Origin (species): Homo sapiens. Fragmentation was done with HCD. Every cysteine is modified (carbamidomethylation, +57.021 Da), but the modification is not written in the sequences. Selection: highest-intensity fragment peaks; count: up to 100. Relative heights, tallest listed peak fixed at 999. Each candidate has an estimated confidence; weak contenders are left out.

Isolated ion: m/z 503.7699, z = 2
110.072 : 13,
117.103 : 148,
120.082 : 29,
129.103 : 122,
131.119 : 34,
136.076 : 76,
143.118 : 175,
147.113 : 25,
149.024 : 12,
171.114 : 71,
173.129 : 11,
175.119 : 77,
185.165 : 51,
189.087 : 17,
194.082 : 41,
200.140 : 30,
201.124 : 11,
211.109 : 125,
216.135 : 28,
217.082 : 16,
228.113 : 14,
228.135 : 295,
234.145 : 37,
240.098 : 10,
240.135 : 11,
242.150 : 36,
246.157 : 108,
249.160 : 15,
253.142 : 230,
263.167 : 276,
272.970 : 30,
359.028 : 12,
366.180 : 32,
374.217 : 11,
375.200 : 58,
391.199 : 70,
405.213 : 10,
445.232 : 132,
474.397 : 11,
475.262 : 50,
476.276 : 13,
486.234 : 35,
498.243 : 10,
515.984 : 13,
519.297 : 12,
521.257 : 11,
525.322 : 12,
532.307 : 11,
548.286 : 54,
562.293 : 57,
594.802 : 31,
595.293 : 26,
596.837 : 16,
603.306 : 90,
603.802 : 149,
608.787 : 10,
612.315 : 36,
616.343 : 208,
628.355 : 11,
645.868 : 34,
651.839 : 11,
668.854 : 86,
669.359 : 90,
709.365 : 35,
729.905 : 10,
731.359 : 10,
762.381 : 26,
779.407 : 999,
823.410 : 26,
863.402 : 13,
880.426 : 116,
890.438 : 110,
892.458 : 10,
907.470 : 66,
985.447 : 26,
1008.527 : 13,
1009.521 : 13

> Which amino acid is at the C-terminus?
That is arginine (R).

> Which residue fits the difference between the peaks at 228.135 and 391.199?
That is a gap of 163.064, so it matches tyrosine (Y) (residue mass 163.063).

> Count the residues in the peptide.
8 residues long.

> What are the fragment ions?
y1 at 175.119; y2 at 246.157; y3 at 375.200; y5 at 616.343; y6 at 779.407; y7 at 907.470; b2 at 228.135; b3 at 391.199; y4-17 at 486.234; y6-17 at 762.381; y7-17 at 890.438; y7-18^2 at 445.232; b2-17 at 211.109; a2 at 200.140; int. IQ at 242.150; int. QYI at 405.213; imm. Y at 136.076

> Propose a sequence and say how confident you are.
VQYIQEAR (0.99)

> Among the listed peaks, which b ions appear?
b2 and b3.

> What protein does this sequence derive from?
Tuftelin (TUFT1, Q9NNX1), residues 103 to 110.